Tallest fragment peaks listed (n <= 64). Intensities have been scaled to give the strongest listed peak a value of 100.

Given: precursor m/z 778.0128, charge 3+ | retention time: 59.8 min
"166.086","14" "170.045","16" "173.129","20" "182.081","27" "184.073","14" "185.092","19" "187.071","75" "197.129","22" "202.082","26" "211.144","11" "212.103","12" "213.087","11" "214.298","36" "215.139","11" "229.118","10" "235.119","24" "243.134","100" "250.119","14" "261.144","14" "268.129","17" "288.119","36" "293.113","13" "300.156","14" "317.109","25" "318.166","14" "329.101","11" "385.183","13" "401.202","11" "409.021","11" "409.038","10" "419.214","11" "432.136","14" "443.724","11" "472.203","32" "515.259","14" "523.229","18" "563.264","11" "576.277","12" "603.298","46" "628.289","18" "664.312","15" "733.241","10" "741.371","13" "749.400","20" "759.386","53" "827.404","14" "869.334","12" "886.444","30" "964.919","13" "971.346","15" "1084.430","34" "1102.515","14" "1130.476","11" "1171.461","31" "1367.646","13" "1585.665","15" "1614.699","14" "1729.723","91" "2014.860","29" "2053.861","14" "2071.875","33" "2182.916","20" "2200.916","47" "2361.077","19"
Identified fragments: 184.073: b3-H2O, 185.092: PS internal, 187.071: GE internal, 202.082: b3, 213.087: DP internal, 229.118: EV internal, 243.134: y2-H2O, 261.144: y2, 288.119: TGE internal, 300.156: y3-H2O, 317.109: b4, 318.166: y3, 401.202: y4-H2O, 419.214: y4, 432.136: b5, 472.203: PSTGE internal, 603.298: y6, 733.241: b7, 971.346: b9, 1084.430: b10, 1171.461: b11, 1614.699: b15, 1729.723: b16, 2014.860: b19, 2053.861: b20-H2O, 2071.875: b20, 2182.916: b21-H2O, 2200.916: b21
ID: SGGDDDWTHLSSKEVDPSTGEL
Match probability: 99%
Not ruled out: n/a
Chemical formula: C97H146N26O41
Mass error: +1.2 ppm
Explained intensity: 57%
Cleavages seen: 13 of 21
Source protein: Sequestosome-1 (SQSTM1, Q13501)
Residues: 332-353
Organism: Homo sapiens
Neutral mass: 2331.017 Da

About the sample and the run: Organisms in this study: Homo sapiens and Human immunodeficiency virus 1. Experimental condition: strain: CD4.221-C*12:02; material: B lymphoblastoid cells; treatment: HIV-1 NL4-3 PolV472A infection; genotype: virus Pol V472A mutant; time: 3 days post infection; extract: HLA class I peptides (W6/32 immunoprecipitation); fraction: odd fraction pool. Prep note: protease digestion skipped. Instrument = Q Exactive HF.